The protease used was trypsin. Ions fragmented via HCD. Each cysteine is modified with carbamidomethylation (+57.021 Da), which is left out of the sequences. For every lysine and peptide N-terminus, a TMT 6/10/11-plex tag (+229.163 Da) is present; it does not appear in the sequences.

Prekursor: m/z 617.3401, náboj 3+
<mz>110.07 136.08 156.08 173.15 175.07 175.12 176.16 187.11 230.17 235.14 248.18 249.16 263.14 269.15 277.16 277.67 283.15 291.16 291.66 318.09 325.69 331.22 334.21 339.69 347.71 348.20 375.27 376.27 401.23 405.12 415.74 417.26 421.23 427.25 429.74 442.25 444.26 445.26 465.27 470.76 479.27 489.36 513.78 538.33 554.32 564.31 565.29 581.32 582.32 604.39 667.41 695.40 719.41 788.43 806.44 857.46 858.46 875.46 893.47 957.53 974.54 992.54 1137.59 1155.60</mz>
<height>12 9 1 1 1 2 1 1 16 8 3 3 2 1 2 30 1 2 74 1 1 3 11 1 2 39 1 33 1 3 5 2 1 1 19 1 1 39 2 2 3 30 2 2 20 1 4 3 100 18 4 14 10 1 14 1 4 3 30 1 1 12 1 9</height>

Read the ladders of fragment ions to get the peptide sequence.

Precursor m/z 617.3401, charge 3+, neutral mass 1848.998 Da.

Start at 19.018 (water plus a proton) and follow the y series from the C-terminus:
y1 376.27: +357.25 = K(+229.16)
y2 489.36: +113.09 = L/I
y3 604.39: +115.03 = D
y4 719.41: +115.02 = D
y5 806.44: +87.03 = S
y6 893.47: +87.03 = S
y7 992.54: +99.07 = V
y8 1155.60: +163.06 = Y
Interval from the last y ion to the full peptide (MH+): 694.41 = a stretch that the mass alone does not identify

b ions read from the N-terminal end; the starting point is a proton (1.007):
b1 331.22: +330.21 = T with the terminal +229.16
b2 445.26: +114.04 = N
b3 582.32: +137.06 = H
b4 695.40: +113.08 = L/I
b5 858.46: +163.06 = Y
b6 957.53: +99.07 = V

Peptide matched to the spectrum: TNHIYVSSDDIK, computed mass 1848.999 Da. These steps cannot tell L from I.

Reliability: secure, 99%
Peak annotations:
- imm H, 110.07
- imm Y, 136.08
- int. SS, 175.07
- int. VS, 187.11
- cleaved tag, 230.17
- int. YV-CO, 235.14
- int. IY-CO, 249.16
- int. YV, 263.14
- int. IY, 277.16
- b3-NH3 2+, 283.15
- b3 2+, 291.66
- int. SDD, 318.09
- b1, 331.22
- b4-NH3 2+, 339.69
- b4 2+, 348.20
- y1, 376.27
- int. SSDD, 405.12
- a2, 417.26
- b5-NH3 2+, 421.23
- b2-H2O, 427.25
- b5 2+, 429.74
- b2, 445.26
- b6-NH3 2+, 470.76
- b6 2+, 479.27
- y2, 489.36
- b7-H2O 2+, 513.78
- a3, 554.32
- b3-H2O, 564.31
- b3-NH3, 565.29
- b3, 582.32
- y3, 604.39
- a4, 667.41
- b4, 695.40
- y4, 719.41
- y5-H2O, 788.43
- y5, 806.44
- b5, 858.46
- y6-H2O, 875.46
- y6, 893.47
- b6, 957.53
- y7-H2O, 974.54
- y7, 992.54
- y8-H2O, 1137.59
- y8, 1155.60